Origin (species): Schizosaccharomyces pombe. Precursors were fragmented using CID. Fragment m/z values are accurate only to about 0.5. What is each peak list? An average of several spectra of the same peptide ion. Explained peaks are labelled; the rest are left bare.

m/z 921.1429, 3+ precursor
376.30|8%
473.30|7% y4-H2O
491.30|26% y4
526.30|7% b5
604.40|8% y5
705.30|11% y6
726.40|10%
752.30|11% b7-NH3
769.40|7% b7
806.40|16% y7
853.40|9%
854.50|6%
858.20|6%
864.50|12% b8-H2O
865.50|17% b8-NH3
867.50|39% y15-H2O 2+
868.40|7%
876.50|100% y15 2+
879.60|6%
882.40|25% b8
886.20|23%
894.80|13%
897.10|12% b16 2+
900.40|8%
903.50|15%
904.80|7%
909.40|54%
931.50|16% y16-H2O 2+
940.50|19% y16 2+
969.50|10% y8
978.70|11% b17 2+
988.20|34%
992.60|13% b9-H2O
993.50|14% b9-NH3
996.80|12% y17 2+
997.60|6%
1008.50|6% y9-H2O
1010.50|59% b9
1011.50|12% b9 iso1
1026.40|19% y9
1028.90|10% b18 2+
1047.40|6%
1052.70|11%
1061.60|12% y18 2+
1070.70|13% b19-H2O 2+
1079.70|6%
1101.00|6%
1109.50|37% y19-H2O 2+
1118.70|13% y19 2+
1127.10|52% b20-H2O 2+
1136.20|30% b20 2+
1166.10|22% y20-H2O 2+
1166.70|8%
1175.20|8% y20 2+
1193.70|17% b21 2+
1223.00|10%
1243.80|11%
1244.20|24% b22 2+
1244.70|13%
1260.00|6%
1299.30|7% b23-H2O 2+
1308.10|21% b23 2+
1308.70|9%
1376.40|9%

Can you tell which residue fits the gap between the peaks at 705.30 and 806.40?
For a gap of 101.10, the match is threonine (T), with residue mass 101.05.

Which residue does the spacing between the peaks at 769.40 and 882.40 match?
The residue mass of leucine or isoleucine (L/I) is 113.08, which matches the gap of 113.00.

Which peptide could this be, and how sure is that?
VSLLLNEIQPELEEQGYTTLDTQK
Match confidence: almost certain

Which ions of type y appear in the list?
y4, y5, y6, y7, y8, y9, y15, y16, y17, y18, y19 and y20.